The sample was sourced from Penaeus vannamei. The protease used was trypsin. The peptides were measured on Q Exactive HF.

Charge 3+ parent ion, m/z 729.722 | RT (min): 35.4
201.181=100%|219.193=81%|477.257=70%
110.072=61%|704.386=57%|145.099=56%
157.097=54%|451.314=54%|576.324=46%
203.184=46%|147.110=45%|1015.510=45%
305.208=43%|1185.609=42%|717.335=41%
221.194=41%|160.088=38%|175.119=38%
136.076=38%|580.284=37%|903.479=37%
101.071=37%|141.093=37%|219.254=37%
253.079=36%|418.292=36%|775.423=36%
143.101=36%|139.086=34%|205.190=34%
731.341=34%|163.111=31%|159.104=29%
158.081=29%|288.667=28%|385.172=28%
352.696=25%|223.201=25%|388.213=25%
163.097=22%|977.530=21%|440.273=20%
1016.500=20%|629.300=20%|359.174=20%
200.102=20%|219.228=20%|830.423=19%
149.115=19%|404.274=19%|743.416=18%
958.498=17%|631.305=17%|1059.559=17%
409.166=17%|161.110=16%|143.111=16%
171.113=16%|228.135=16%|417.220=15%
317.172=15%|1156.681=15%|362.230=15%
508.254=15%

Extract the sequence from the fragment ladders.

The precursor's neutral mass is 2186.144 Da, given m/z 729.722 and charge 3+.

Take water plus a proton (19.018) as the start and read the y series from the C-terminus:
y1 175.119: +156.101 = R
y? 417.220: +242.101 = a mass that would fit N + Q
y? 580.284: +163.064 = Y
y? 717.335: +137.051 = H
y? 830.423: +113.088 = L/I
y? 958.498: +128.075 = Q
y? 1015.510: +57.012 = G
y? 1185.609: +170.099 = a mass that would fit A + V, or G + L/I
Last y -> MH+ (whole peptide): 1001.54 = an unresolved gap

b ladder as read from the N-terminus, with a proton (1.007) as the base:
b1 362.230: +361.223 = G with the terminal +304.21
b2 477.257: +115.027 = D
b3 576.324: +99.067 = V
b4 704.386: +128.062 = Q
b5 775.423: +71.037 = A
b6 903.479: +128.056 = Q
b8 1059.559: +156.080 = a mass that would fit G + V

b 903.479 plus y 1185.609 differs from the neutral mass plus two protons by 99.07 = V
b 1059.559 plus y 1185.609 differs from the neutral mass plus two protons by 57.01 = G
b 1059.559 plus y 1015.510 differs from the neutral mass plus two protons by 113.09 = L/I

What the steps support is [iTRAQ8plex]-GDVQAQVGLGQLHY(242.101 Da)R; they leave the rest open. Mass does not tell L from I, so L stands for either.

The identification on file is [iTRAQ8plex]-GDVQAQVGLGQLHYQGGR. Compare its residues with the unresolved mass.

242.101 Da is QGG, whose residues add up to 242.102.
Total: 2186.150 Da calculated, 2186.144 Da from the precursor.

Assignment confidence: high
Fragment assignments: 101.071 (imm Q); 110.072 (imm H); 136.076 (imm Y); 175.119 (y1); 228.135 (int(GLG)); 359.174 (y6++); 362.230 (b1); 417.220 (y4); 477.257 (b2); 508.254 (y9++); 576.324 (b3); 580.284 (y5); 704.386 (b4); 717.335 (y6); 775.423 (b5); 830.423 (y7); 903.479 (b6); 958.498 (y8); 1015.510 (y9); 1059.559 (b8); 1185.609 (y11)